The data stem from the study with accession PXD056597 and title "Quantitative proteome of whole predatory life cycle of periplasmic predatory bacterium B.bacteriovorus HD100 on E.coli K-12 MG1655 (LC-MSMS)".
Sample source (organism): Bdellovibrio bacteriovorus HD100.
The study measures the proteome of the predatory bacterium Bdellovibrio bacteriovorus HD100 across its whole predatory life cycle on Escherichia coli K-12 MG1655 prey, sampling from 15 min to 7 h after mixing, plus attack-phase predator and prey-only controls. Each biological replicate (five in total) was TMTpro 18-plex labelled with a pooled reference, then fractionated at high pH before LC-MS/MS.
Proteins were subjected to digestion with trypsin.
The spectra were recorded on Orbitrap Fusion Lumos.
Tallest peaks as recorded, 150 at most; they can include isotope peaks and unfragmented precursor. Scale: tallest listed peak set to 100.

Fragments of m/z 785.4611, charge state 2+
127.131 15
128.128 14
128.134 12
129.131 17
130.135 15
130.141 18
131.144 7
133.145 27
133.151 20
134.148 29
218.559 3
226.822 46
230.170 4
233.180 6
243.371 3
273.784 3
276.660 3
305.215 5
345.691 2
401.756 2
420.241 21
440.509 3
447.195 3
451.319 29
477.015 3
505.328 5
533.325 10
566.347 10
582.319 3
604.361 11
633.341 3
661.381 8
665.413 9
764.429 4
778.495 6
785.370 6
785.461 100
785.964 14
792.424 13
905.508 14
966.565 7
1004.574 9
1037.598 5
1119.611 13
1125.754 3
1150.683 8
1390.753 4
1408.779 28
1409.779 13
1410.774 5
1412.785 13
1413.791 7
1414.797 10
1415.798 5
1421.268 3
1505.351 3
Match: [+304.2071]-DLAGMLVDK[+304.2071]
P(correct): 0.99
Runners-up: none
Mods: a TMTpro tag on the N-terminus and a TMTpro tag on K9
Calculated monoisotopic mass: 1568.9093 Da
Mass error: -1.1 ppm
Intensity explained: 72%
Bond coverage: 8 of 8
From protein: Probable chemoreceptor glutamine deamidase CheD (cheB, Q6MQ99)
Residues: 284-292
Taxon: Bdellovibrio bacteriovorus
Stretches of unproven order: none
Identified fragments: 451.319 -> y1 +K[+304.2071], 566.347 -> y2 +D, 665.413 -> y3 +V, 778.495 -> y4 +L, 966.565 -> y6 +GM, 1037.598 -> y7 +A, 1150.683 -> y8 +L, 420.241 -> b1 +[+304.2071]-D, 533.325 -> b2 +L, 604.361 -> b3 +A, 661.381 -> b4 +G, 792.424 -> b5 +M, 905.508 -> b6 +L, 1004.574 -> b7 +V, 1119.611 -> b8 +D, 505.328 -> a2, 764.429 -> a5, 785.461 -> precursor^2+, 305.215 -> cleaved tag, 127.131 -> reporter, 128.128 -> reporter, 128.134 -> reporter, 129.131 -> reporter, 130.135 -> reporter, 130.141 -> reporter, 131.144 -> reporter, 133.145 -> reporter, 133.151 -> reporter, 134.148 -> reporter, 785.964 -> precursor^2+ M+1